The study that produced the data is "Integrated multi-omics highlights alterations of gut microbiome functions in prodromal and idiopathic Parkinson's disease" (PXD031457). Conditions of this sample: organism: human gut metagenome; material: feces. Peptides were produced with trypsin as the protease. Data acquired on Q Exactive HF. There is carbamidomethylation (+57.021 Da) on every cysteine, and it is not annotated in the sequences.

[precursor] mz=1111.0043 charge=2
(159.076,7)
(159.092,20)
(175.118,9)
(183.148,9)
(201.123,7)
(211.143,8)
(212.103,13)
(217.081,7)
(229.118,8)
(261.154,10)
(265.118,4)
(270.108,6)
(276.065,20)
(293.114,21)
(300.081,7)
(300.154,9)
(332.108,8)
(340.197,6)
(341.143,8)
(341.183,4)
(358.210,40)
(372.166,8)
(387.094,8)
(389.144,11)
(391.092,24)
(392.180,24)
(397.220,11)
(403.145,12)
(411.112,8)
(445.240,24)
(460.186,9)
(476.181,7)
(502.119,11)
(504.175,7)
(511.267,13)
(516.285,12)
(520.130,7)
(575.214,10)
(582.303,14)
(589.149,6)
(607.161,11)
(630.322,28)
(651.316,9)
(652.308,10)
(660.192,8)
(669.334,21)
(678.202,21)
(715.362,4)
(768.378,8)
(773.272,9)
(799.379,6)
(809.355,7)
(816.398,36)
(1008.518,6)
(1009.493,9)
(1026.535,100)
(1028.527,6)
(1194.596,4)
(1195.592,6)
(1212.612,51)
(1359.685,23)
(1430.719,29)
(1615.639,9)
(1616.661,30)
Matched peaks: 261.154 -> y2, 358.210 -> y3, 445.240 -> y4, 630.322 -> y6, 816.398 -> y7, 1026.535 -> y9, 1212.612 -> y10, 1359.685 -> y11, 1430.719 -> y12, 159.076 -> b2, 403.145 -> b4, 678.202 -> b6, 340.197 -> y3-H2O, 341.183 -> y3-NH3, 799.379 -> y7-NH3, 1008.518 -> y9-H2O, 1194.596 -> y10-H2O, 1195.592 -> y10-NH3, 270.108 -> b3-H2O, 660.192 -> b6-H2O, 773.272 -> b7-H2O, 183.148 -> internal-PI-CO, 201.123 -> internal-DI-CO, 211.143 -> internal-PI, 212.103 -> internal-PN, 217.081 -> internal-SE, 229.118 -> internal-DI, 276.065 -> internal-DC, 300.154 -> internal-DIA, 332.108 -> internal-SED, 372.166 -> internal-WNA, 391.092 -> internal-DCD, 397.220 -> internal-WPI, 460.186 -> internal-CDIA, 504.175 -> internal-DCDI, 511.267 -> internal-PIWN, 520.130 -> internal-EDCD, 582.303 -> internal-PIWNA, 669.334 -> internal-PIWNAS, 159.092 -> imm. W
Peptide: ASEDCDIAFWPIWNASPNK (99%)
Elemental formula: C100H141N25O31S
Precursor mass error: -0.3 ppm
Matched intensity: 73%
Cleavages seen: 12 of 18
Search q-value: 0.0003
Observed mass: 2219.994 Da